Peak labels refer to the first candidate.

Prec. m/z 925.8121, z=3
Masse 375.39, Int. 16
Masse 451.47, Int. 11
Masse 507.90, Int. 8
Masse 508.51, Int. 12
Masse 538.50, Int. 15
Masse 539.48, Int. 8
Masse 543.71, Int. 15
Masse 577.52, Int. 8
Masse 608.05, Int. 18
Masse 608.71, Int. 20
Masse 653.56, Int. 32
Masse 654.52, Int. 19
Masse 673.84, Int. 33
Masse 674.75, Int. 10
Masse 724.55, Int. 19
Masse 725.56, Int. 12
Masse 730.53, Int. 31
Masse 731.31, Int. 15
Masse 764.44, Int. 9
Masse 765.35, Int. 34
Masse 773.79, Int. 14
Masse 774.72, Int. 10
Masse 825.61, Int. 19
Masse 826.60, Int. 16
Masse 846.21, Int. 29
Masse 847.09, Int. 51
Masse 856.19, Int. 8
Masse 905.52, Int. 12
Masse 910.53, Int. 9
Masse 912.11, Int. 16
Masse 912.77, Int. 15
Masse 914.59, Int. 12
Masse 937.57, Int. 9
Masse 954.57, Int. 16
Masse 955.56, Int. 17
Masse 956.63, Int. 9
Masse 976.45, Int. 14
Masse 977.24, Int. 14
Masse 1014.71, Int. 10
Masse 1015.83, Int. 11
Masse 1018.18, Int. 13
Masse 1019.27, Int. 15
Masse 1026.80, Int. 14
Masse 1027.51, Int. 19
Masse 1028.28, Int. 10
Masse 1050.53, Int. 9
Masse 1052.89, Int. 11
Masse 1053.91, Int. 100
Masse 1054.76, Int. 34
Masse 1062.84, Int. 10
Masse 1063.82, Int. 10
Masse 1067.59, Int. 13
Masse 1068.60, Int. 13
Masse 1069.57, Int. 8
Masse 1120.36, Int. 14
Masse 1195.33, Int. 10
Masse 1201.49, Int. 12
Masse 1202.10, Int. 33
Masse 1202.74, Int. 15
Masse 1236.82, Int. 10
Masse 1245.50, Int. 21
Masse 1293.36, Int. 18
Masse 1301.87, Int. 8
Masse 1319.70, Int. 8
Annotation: 375.39 = y3 | 538.50 = y4 | 653.56 = y5 | 724.55 = y6 | 825.61 = y7 | 954.57 = y8 | 1067.59 = y9 | 577.52 = b3 | 1014.71 = b7 | 773.79 = b12++ | 976.45 = b15++ | 1026.80 = b16++ | 1201.49 = b19++ | 937.57 = y8-NH3 | 846.21 = y14++ or b13-H2O++
Rank 1: (+304.21)-SNAPQIVAEMLSYLETADYSIR [0.90]
Elemental formula: C116[13C]7H196N28[15N]2O40S; Intensity explained: 22%; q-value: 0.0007; From protein: AP-2 complex subunit alpha-2 (AP2A2, O94973); Taxon: Homo sapiens; Measured neutral mass: 2774.414 Da; Stretches of unproven order: S1-A3, P4-V7, A8-S12, S20-R22

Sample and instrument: The sample was obtained from Homo sapiens. Recorded for this sample: strain: HEK293T; material: cultured cells; extract: AHA-labelled newly synthesized proteins, streptavidin enrichment. Proteins were proteolysed with trypsin. Acquisition details: instrument Orbitrap Fusion Lumos, fragmentation CID. The fragment scans are low resolution (about ±0.5 m/z).